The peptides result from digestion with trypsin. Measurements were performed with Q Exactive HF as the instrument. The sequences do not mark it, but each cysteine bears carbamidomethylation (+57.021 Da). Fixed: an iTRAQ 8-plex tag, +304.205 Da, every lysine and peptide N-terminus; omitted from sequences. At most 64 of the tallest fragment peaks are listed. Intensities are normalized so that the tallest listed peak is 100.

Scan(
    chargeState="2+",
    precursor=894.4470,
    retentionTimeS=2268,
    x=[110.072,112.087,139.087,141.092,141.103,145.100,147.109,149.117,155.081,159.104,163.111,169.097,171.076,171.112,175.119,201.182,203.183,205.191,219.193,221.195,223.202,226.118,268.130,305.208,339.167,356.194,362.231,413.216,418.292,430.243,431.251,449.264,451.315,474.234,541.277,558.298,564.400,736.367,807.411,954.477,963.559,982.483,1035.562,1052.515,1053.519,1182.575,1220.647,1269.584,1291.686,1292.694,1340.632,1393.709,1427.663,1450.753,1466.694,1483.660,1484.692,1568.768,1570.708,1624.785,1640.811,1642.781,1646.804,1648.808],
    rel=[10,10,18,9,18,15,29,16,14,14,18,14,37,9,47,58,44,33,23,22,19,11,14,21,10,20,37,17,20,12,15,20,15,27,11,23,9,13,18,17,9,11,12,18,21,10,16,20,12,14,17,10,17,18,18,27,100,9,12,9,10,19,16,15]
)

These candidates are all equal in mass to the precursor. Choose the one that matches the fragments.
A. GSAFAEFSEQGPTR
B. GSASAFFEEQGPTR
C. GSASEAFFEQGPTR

GSASEAFFEQGPTR, labeled C. b and y ions matched: 5 for A, 5 for B and 9 for C.

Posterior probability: 99%
Matched peaks: {"y1": 175.119, "y4": 430.243, "y5": 558.298, "y9": 1052.515, "b1": 362.231, "b2": 449.264, "b5": 736.367, "b6": 807.411, "b7": 954.477, "y3-17": 356.194, "y4-17": 413.216, "y5-17": 541.277, "b2-18": 431.251, "b10-18": 1340.632, "Imm-R-17": 112.087, "intact tag": 305.208, "y9 iso1": 1053.519}